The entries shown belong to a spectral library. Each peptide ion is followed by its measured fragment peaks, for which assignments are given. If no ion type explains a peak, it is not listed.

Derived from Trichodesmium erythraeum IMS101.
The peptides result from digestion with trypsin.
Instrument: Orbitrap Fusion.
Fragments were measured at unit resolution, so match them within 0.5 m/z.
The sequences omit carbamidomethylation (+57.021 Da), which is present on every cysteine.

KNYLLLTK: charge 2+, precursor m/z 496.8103
129.14 100 y1-18
136.06 19 immonium Y
147.13 58 y1
225.10 31 b2-18
230.16 19 y2-18
248.12 55 y2
294.20 50 y5^2
361.24 32 y3
389.15 25 b3-17
474.26 39 y4
519.27 24 b4
587.34 38 y5
632.31 30 b5
750.42 27 y6
864.41 47 y7
865.43 21 y7 isotope
Conf.: 0.99

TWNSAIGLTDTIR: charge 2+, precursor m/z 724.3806
159.08 11 immonium W
175.08 11 y1
260.11 43 a2
288.15 41 y2
389.20 30 y3
402.15 6 b3
542.18 8 b5-18
605.31 15 y5
718.40 11 y6
775.39 100 y7
776.45 36 y7 isotope
888.48 55 y8
889.48 25 y8 isotope
959.48 29 y9
960.46 12 y9 isotope
1046.53 32 y10
1047.51 18 y10 isotope
1143.52 14 b11-17 or y11-17
1160.56 61 y11
1161.57 33 y11 isotope
Conf.: 0.99

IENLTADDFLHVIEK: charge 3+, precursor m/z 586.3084
147.11 38 y1
215.10 82 a2
243.08 100 b2
276.14 37 y2
339.30 29 b3-18
357.16 50 b3
389.22 30 y3
488.28 29 y4
625.38 54 y5
635.30 31 b11^2
738.41 38 y6
1115.59 29 y9
1186.50 32 y10
Conf.: 0.99

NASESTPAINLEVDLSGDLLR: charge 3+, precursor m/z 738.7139
158.07 20 a2 or y1-17
169.09 15 b2-17
175.12 26 y1
186.05 15 b2
201.18 14 y3^2
401.21 35 y3
572.21 22 b6-18
573.29 65 y5
574.28 21 y5 isotope
590.23 15 b6
660.32 62 y6
661.33 22 y6 isotope
741.26 12 b8-17
758.32 14 b8
773.42 77 y7
774.43 28 y7 isotope
871.39 15 b9
888.45 100 y8
889.42 43 y8 isotope
987.51 64 y9
988.51 35 y9 isotope
1098.46 16 b11
1116.57 60 y10
1117.57 25 y10 isotope
1229.56 15 y11
Conf.: 0.99